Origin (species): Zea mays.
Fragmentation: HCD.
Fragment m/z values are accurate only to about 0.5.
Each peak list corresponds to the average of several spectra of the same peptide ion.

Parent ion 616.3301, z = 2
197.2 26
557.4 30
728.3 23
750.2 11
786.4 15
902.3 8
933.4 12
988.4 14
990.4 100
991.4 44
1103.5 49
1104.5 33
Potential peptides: {"KLGLASTDDSPK": 0.90}
Modifications: none
Chemical formula: C52H90N14O20
Theoretical neutral mass: 1230.6456 Da
Intensity explained: 73%
Residues whose order the peaks leave open: L4-D8, D9-S10, P11-K12
Interpreted peaks:
- b8, 786.4
- y9, 933.4
- b10, 988.4
- y10, 990.4
- y10 iso1, 991.4
- y11, 1103.5
- y11 iso1, 1104.5